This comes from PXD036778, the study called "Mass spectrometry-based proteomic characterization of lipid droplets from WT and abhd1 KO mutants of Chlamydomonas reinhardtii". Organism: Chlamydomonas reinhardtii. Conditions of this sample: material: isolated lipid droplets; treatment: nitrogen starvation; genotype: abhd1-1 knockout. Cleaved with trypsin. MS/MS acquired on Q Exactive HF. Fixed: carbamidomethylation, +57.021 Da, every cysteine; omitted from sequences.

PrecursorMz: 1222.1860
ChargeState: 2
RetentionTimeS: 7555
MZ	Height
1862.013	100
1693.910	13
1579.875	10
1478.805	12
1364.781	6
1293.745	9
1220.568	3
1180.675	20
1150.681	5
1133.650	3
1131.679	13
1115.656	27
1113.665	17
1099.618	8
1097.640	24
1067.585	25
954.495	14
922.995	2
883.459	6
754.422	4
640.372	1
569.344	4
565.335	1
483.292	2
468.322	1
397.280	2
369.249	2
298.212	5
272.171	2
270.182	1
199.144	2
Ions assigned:
- 272.171: y2
- 569.344: y5
- 640.372: y6
- 754.422: y7
- 883.459: y8
- 954.495: y9
- 1067.585: y10
- 1180.675: y11
- 1293.745: y12
- 1364.781: y13
- 1478.805: y14
- 1579.875: y15
- 1693.910: y16
- 1862.013: y18
- 199.144: b2
- 298.212: b3
- 397.280: b4
- 468.322: b5
- 922.995: y18-NH3++
- 565.335: b6-NH3
- 270.182: VVA internal
- 369.249: VVVA internal
Matches:
#1 VVVVANPANTNALILAENAPSIPR - 99%
Chemical formula: C108H183N31O33
Intensity explained: 70%
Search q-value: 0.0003
Observed mass: 2442.357 Da